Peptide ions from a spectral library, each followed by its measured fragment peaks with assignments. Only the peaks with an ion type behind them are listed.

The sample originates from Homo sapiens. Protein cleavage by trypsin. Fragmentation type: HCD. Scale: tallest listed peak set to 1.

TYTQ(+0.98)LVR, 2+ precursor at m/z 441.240
136.076		0.18 [Y immonium]
158.093		0.02 [y1-NH3]
175.119		0.12 [y1]
203.103		0.01 [int TQ(+0.98)-CO]
213.087		0.01 [int TQ(+0.98)-H2O]
231.098		0.04 [int TQ(+0.98)]
237.123		0.91 [a2]
257.161		0.04 [y2-NH3]
265.118		0.10 [b2]
274.187		0.04 [y2]
344.182		0.04 [int TQ(+0.98)L]
370.245		0.02 [y3-NH3]
381.711		0.04 [y6-H2O 2+]
387.271		0.15 [y3]
432.235		0.04 [prec-H2O 2+]
498.305		0.02 [y4-H2O]
516.314		0.16 [y4]
599.355		0.03 [y5-H2O]
600.341		0.02 [y5-NH3]
617.362		1.00 [y5]
762.416		0.04 [y6-H2O]
780.424		0.07 [y6]
Estimated confidence: near certain, 99%

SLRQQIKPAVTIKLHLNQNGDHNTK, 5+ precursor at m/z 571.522
110.072		0.11 [H immonium]
129.102		1.00 [y1-H2O]
141.102		0.13 [int PA-CO]
169.097		0.25 [int PA]
173.129		0.10 [a2]
250.135		0.11 [y4 2+]
251.151		0.12 [int LH]
268.165		0.14 [int PAV]
362.204		0.14 [y3]
499.263		0.28 [y4]
568.120		0.69 [prec-NH3 5+]
568.319		0.77 [prec-NH3 5+ isotope]
568.518		0.62 [prec-NH3 5+ 2nd isotope]
568.719		0.36 [prec-NH3 5+ 3rd isotope]
602.863		0.11 [b11-H2O 2+]
611.868		0.11 [b11 2+]
613.342		0.43 [b5]
639.305		0.21 [y11 2+]
647.736		0.10 [b17 3+]
667.362		0.44 [y18 3+]
671.310		0.25 [y6]
695.843		0.11 [y12 2+]
698.431		0.42 [a6]
726.425		0.94 [b6]
759.890		0.12 [y13 2+]
785.353		0.18 [y7]
854.520		0.45 [b7]
866.961		0.13 [y15 2+]
Estimated confidence: near certain, 99%

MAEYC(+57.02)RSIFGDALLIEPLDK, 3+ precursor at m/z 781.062
102.055		0.20 [E immonium]
104.053		0.20 [M immonium]
120.081		0.63 [F immonium]
129.103		0.35 [y1-H2O]
136.076		0.41 [Y immonium]
147.113		0.44 [y1]
175.089		0.27 [a2]
201.086		0.17 [int AE]
201.123		0.32 [int SI]
203.085		0.28 [b2]
229.118		0.20 [int LD]
262.142		0.20 [y2]
326.170		0.24 [int PLD]
332.124		0.15 [b3]
472.277		1.00 [y4]
583.307		0.24 [y5-H2O]
601.322		0.30 [y5]
665.780		0.27 [b11 2+]
714.404		0.61 [y6]
827.492		0.53 [y7]
1011.437		0.18 [b8]
Estimated confidence: near certain, 99%